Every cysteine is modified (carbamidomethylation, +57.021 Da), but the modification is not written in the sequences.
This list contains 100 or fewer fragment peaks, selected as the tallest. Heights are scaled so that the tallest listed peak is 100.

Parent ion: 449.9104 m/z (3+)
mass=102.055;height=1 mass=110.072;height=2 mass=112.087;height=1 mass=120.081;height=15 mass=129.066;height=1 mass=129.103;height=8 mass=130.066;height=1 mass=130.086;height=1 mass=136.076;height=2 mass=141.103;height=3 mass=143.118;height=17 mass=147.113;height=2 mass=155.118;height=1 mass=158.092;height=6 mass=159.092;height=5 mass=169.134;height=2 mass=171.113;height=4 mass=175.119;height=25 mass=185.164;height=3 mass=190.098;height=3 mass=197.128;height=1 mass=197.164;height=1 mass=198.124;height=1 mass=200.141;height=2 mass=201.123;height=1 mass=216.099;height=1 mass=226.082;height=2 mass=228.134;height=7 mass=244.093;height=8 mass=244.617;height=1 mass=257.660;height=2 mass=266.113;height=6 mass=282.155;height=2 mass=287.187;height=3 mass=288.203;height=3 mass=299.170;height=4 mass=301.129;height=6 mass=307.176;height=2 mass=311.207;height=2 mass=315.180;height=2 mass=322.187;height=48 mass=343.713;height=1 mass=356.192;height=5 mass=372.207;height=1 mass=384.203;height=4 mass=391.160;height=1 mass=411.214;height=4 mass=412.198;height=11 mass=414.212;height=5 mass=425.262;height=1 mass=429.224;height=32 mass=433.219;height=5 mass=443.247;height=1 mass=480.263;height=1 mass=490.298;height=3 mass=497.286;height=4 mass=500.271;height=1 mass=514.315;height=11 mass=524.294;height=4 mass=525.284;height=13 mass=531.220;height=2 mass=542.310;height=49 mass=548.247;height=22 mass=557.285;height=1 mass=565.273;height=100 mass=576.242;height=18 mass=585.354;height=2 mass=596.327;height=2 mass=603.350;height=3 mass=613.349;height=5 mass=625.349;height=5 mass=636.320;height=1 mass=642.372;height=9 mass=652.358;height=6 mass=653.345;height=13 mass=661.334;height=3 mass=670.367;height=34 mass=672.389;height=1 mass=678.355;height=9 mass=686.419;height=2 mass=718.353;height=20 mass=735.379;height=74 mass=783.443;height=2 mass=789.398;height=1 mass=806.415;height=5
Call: KWNLAGLNEFR
Probability: 99%
Modifications: none
Formula: C62H94N18O16
Calculated mass: 1346.7095 Da
Precursor error: -0.1 ppm
Bonds covered: 8 of 10
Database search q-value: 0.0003
Residues the ladder does not order: K1-W2, N8-E9
Fragment assignments:
y1	175.119
y2	322.187
y4	565.273
y5	678.355
y6	735.379
y7	806.415
b2	315.180
b2++	158.092
b3	429.224
b4	542.310
b5	613.349
b5++	307.176
b6	670.367
b7	783.443
y3-H2O	433.219
y4-NH3	548.247
y5-NH3	661.334
y6-NH3	718.353
b3-H2O	411.214
b3-NH3	412.198
b4-H2O	524.294
b4-NH3	525.284
b6-H2O	652.358
b6-NH3	653.345
a2	287.187
a4	514.315
a5	585.354
a6	642.372
internal-AG	129.066
internal-GL-CO	143.118
internal-GL	171.113
internal-NL-CO	200.141
internal-NE-CO	216.099
internal-NE-H2O	226.082
internal-NL	228.134
internal-NE	244.093
internal-NLA	299.170
internal-WN	301.129
internal-NLAG	356.192
internal-NEF	391.160
internal-WNL	414.212
E immonium	102.055
R-NH3 immonium	112.087
F immonium	120.081
W immonium	159.092

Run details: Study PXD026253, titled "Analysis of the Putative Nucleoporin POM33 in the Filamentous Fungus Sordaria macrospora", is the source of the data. The sample under study is from Sordaria macrospora. The study asks which proteins interact with the putative nucleoporin POM33 in Sordaria macrospora, and whether it anchors the STRIPAK complex. TagRFP-T pulldowns from a POM33-TagRFP-T complemented deletion strain were compared with a free TagRFP-T control strain, with three biological replicates in two independent experiments, followed by label-free quantification. The sample: material: mycelium; medium: biomalt maize medium (BMM), liquid; time: 3 days growth; extract: anti-TagRFP-T pulldown, in-gel tryptic digest. The proteins underwent trypsin digestion. Source instrument: Q Exactive HF. These are deconvoluted peaks, so an ion of higher charge, the precursor included, can appear at its 1+ m/z.